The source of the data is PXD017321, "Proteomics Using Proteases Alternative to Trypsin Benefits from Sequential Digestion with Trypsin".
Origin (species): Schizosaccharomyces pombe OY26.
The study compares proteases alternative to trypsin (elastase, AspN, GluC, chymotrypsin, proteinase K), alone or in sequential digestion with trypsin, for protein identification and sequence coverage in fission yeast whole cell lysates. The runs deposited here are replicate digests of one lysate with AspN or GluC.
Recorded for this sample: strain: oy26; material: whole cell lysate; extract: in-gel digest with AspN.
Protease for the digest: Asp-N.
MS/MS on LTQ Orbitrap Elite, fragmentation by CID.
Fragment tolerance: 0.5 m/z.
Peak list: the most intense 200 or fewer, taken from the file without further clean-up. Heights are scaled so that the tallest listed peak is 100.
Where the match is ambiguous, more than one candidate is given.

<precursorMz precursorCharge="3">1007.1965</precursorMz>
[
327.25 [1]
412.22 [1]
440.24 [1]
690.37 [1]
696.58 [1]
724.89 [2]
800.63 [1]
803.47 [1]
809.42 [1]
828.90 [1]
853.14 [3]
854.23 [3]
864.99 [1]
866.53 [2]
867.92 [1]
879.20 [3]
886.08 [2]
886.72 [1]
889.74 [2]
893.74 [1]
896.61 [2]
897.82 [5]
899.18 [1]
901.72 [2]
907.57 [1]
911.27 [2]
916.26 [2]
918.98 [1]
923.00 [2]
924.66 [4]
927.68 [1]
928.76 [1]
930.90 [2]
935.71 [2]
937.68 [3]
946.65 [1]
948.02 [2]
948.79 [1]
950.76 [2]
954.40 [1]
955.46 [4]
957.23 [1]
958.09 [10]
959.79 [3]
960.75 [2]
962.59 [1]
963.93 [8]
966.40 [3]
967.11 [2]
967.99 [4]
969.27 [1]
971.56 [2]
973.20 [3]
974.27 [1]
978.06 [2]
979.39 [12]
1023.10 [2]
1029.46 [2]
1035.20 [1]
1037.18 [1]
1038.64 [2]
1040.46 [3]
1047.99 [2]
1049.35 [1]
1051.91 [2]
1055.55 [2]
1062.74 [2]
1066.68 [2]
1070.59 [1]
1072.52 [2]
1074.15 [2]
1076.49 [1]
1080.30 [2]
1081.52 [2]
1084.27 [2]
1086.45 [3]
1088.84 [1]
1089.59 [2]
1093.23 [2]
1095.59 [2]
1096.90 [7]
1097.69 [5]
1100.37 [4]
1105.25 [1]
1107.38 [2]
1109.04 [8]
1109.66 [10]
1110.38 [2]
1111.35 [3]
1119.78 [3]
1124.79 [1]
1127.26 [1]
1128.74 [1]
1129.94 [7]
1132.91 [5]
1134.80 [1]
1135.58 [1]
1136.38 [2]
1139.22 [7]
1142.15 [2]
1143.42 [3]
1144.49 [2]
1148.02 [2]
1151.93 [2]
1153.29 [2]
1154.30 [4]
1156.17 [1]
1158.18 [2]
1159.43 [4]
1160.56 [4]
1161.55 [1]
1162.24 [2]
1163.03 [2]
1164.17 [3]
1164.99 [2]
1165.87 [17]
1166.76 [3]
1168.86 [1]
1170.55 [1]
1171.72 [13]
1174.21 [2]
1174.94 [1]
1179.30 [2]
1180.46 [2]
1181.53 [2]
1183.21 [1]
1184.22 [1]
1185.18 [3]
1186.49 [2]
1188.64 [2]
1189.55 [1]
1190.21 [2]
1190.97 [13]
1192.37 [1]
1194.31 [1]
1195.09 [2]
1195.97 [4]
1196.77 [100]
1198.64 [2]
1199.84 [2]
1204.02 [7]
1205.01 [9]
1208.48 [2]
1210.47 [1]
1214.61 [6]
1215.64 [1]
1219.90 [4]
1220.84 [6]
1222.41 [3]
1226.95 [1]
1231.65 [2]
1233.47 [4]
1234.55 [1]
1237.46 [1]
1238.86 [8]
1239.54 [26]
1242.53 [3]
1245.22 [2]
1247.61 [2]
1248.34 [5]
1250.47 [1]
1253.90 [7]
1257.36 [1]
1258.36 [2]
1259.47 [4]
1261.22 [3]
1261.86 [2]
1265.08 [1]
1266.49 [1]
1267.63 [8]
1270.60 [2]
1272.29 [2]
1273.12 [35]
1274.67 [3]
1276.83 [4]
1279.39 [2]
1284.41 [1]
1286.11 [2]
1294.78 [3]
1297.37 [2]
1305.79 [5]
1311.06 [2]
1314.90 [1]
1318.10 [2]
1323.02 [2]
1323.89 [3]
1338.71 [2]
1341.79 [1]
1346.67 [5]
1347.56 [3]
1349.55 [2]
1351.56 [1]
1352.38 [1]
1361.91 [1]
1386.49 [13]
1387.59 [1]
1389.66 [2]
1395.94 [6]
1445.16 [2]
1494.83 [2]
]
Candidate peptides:
1) DVIGEVTINQMYGGARGVRSLIWEGSVL [90%]
Molecular formula: C133H215N37O41S
Calculated mass: 3018.5597 Da
Precursor mass error: +2.6 ppm
Intensity explained: 7%
Bonds covered: 3 of 27
Protein: Probable citrate synthase, mitochondrial (cit1, Q10306)
Organism: Schizosaccharomyces pombe
Observed mass: 3018.568 Da
Matched peaks: b27+++ (963.93), b21++ (1109.04), b22++ (1165.87), b26-H2O++ (1386.49)